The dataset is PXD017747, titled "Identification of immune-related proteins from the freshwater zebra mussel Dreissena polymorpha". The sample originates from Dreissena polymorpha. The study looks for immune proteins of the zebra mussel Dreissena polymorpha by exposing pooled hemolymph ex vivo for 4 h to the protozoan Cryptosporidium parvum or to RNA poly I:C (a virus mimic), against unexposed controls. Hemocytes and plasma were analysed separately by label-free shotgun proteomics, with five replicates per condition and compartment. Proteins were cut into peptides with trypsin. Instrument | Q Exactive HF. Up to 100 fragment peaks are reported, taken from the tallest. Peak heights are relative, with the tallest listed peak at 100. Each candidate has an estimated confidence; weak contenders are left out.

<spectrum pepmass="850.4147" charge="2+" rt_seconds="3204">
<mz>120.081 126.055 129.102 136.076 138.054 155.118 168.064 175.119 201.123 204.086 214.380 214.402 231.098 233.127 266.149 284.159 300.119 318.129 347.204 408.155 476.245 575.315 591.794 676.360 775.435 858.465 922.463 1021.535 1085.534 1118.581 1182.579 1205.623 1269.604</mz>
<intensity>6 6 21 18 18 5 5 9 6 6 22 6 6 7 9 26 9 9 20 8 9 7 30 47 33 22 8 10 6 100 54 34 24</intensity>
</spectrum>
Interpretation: LSTESPYM[Oxidation]VTVETAR
P(correct): 99%
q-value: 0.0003 | Protein's organism: Dreissena polymorpha | Precursor neutral mass: 1698.815 Da
Annotated peaks: 175.119 (y1), 347.204 (y3), 476.245 (y4), 575.315 (y5), 676.360 (y6), 775.435 (y7), 922.463 (y8), 1085.534 (y9), 1182.579 (y10), 591.794 (y10^2), 1269.604 (y11), 201.123 (b2), 858.465 (y8-CH4SO), 1021.535 (y9-CH4SO), 1118.581 (y10-CH4SO), 284.159 (b3-H2O), 231.098 (internal TE), 300.119 (internal STE-H2O), 318.129 (internal STE), 408.155 (internal PYM[Oxidation]), 136.076 (imm Y)